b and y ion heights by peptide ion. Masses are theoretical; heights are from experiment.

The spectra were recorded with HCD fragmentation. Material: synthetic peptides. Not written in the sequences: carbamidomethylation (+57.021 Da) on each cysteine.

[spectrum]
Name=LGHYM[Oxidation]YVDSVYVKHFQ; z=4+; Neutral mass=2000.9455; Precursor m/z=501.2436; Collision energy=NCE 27
# Peak m/z|intensity %|Annotation
147.076|46|y1
171.113|2|b2
187.104|4|y4^3
294.145|11|y2
308.172|12|b3
309.639|13|b5^2
329.687|3|y5^2
391.171|18|b6^2
407.880|3|y10^3
411.219|23|y6^2
431.204|18|y3
440.705|10|b7^2
460.753|10|y7^2
471.235|6|b4
498.218|17|b8^2
504.269|25|y8^2
541.734|14|b9^2
559.299|24|y4
561.783|100|y9^2
565.601|3|y13^3
570.277|6|b14^3
611.317|32|y10^2
618.270|33|b5
630.294|64|y15^3
658.367|26|y5
692.848|18|y11^2
781.334|42|b6
821.430|43|y6
847.898|6|y13^2
854.911|3|b14^2
880.402|5|b7
920.499|5|y7
995.429|4|b8
1007.531|4|y8
1082.461|5|b9
1122.558|5|y9
1181.530|4|b10

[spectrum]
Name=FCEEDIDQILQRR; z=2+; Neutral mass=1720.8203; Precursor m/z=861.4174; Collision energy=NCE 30
# Peak m/z|intensity %|Annotation
175.119|26|y1
308.106|19|b2
407.256|84|y6^2
437.149|8|b3
521.312|100|y8^2
578.825|30|y9^2
643.347|24|y10^2
707.868|7|y11^2
813.505|54|y6
909.329|25|b7

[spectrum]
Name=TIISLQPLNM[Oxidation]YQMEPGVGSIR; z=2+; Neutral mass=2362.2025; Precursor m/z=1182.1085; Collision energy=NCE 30
# Peak m/z|intensity %|Annotation
175.119|9|y1
215.139|36|b2
328.223|19|b3
415.255|11|b4
432.257|21|y4
656.398|5|b6
685.399|100|y7
814.442|18|y8
854.413|19|y15^2
918.443|6|y16^2
945.482|17|y9
1073.541|15|y10
1236.604|12|y11
1383.640|10|y12
1707.819|24|y15